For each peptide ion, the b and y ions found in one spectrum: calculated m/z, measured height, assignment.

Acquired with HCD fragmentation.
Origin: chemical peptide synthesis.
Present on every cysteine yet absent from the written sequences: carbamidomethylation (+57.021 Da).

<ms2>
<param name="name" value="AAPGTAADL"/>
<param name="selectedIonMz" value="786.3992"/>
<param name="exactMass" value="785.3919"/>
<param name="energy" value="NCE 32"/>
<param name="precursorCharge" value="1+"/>
<mz>644.325 398.203 469.241 247.129 297.156 540.278 490.251 318.166 389.203 715.362 143.081 547.272 655.305</mz>
<intensity>999 290 90 40 40 40 30 20 20 20 10 10 10</intensity>
<annotation>"y7+" "b5+" "b6+" "y2+" "b4+" "b7+" "y5+" "y3+" "y4+" "y8+" "b2+" "y6+" "b8+"</annotation>
</ms2>

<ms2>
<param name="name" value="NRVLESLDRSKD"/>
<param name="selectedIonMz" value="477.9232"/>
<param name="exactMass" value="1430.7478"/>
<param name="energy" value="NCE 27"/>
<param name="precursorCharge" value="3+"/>
<mz>649.862 612.346 483.304 410.712 620.300 699.378 370.220 134.045 820.416 253.140 733.384 367.196 585.815 271.151 306.677 350.193 475.233 542.299 505.273 927.489 949.458 659.360 531.775 262.140 310.654 242.156 464.248 349.172 185.614 812.462</mz>
<intensity>999 769 699 689 649 559 430 380 360 260 250 150 130 120 120 120 120 120 110 110 100 70 60 50 50 40 40 30 20 20</intensity>
<annotation>"b11++" "b5+" "b4+" "y7++" "y5+" "b6+" "b3+" "y1+" "y7+" "y4++" "y6+" "y6++" "b10++" "b2+" "b5++" "b6++" "y8++" "b9++" "y4+" "b8+" "y8+" "y11++" "y9++" "y2+" "y5++" "b4++" "b8++" "y3+" "b3++" "b7+"</annotation>
</ms2>

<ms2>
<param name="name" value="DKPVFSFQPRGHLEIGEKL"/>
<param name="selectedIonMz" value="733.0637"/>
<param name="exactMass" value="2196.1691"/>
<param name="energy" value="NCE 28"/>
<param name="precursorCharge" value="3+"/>
<mz>977.531 879.470 244.129 929.005 260.197 805.936 969.497 819.923 698.860 446.261 559.345 762.420 624.857 876.465 1248.706 440.250 688.388 688.886 801.472</mz>
<intensity>999 364 165 129 94 94 94 82 71 59 59 35 24 24 24 12 12 12 12</intensity>
<annotation>"y17++" "y15++" "b2+" "y16++" "y2+" "y14++" "b17++" "b14++" "b12++" "y4+" "y5+" "y13++" "y11++" "b15++" "y11+" "b4+" "y6+" "y12++" "y7+"</annotation>
</ms2>

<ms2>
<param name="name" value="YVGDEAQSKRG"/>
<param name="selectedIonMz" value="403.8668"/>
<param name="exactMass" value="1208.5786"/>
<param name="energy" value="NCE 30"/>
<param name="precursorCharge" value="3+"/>
<mz>474.231 447.267 575.326 646.363 523.765 388.206 323.685 445.720 775.406 360.235 232.140 263.139 947.454 288.167 890.433</mz>
<intensity>999 440 410 370 270 240 190 170 130 90 80 80 70 40 30</intensity>
<annotation>"y9++" "y4+" "y5+" "y6+" "y10++" "y7++" "y6++" "y8++" "y7+" "y3+" "y2+" "b2+" "y9+" "y5++" "y8+"</annotation>
</ms2>

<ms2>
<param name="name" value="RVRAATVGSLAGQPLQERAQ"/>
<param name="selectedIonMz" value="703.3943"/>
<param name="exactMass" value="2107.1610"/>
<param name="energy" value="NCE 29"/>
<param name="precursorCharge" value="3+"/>
<mz>634.365 841.453 541.825 1026.533 421.230 506.307 570.336 449.764 1097.570 744.400 147.076 739.434 867.984 374.215 803.463 503.257 969.511 682.891 1267.723 406.248 206.643 218.114 328.204 377.738 1082.643 1139.664 1354.707 277.680 485.259 649.347 976.537 1011.606 1210.654 242.161</mz>
<intensity>999 969 310 310 300 240 210 160 150 100 90 90 90 80 80 70 70 60 50 40 30 30 30 30 30 30 30 20 20 20 20 20 20 10</intensity>
<annotation>"b13++" "y7+" "b11++" "y9+" "y7++" "b10++" "b12++" "b9++" "y10+" "y6+" "y1+" "b15++" "b17++" "y3+" "b16++" "y4+" "y8+" "b14++" "b13+" "b8++" "b3++" "y2+" "b6++" "b7++" "b11+" "b12+" "y13+" "b5++" "y8++" "y12++" "y19++" "b10+" "y11+" "b4++"</annotation>
</ms2>

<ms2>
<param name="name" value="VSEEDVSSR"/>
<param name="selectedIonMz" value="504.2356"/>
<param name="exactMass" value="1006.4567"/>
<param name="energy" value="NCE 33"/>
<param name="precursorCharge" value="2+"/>
<mz>908.396 821.364 692.321 563.278 349.183 448.251 187.108 175.119 262.151 445.193 454.701 560.220</mz>
<intensity>999 669 539 400 340 330 210 40 40 20 20 20</intensity>
<annotation>"y8+" "y7+" "y6+" "y5+" "y3+" "y4+" "b2+" "y1+" "y2+" "b4+" "y8++" "b5+"</annotation>
</ms2>

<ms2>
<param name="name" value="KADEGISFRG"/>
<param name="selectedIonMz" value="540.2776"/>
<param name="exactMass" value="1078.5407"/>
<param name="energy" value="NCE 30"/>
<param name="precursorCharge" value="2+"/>
<mz>880.416 951.453 636.346 765.389 466.241 315.166 200.139 579.325 444.209 614.314 379.209 232.140 701.346 848.415</mz>
<intensity>999 859 559 450 300 170 150 120 60 60 50 20 20 20</intensity>
<annotation>"y8+" "y9+" "y6+" "y7+" "y4+" "b3+" "b2+" "y5+" "b4+" "b6+" "y3+" "y2+" "b7+" "b8+"</annotation>
</ms2>

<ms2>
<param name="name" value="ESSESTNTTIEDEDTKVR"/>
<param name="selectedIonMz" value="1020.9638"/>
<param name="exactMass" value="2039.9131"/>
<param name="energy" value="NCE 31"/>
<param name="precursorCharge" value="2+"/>
<mz>991.469 1205.601 1104.553 503.330 862.427 1306.649 747.400 804.889 1420.691 175.119 217.082 761.373 912.927 304.114 618.357 1521.739 274.187 869.411 402.282 433.157 956.443 1608.771 710.849 836.327 520.189 735.279</mz>
<intensity>999 739 539 460 450 410 330 290 280 240 200 180 180 170 160 160 150 130 120 120 110 100 50 50 40 40</intensity>
<annotation>"y8+" "y10+" "y9+" "y4+" "y7+" "y11+" "y6+" "y14++" "y12+" "y1+" "b2+" "y13++" "y16++" "b3+" "y5+" "y13+" "y2+" "y15++" "y3+" "b4+" "y17++" "y14+" "y12++" "b8+" "b5+" "b7+"</annotation>
</ms2>

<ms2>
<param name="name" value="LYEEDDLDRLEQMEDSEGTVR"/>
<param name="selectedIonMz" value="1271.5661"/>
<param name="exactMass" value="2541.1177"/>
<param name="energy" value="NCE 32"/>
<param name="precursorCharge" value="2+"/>
<mz>775.367 648.331 889.423 946.936 1262.590 432.257 175.119 1894.801 1004.450 1068.971 1151.500 763.358 1391.633</mz>
<intensity>999 899 799 799 500 400 300 300 200 200 200 100 100</intensity>
<annotation>"y13++" "y6+" "y15++" "y16++" "b10+" "y4+" "y1+" "b15+" "y17++" "y18++" "y10+" "y7+" "b11+"</annotation>
</ms2>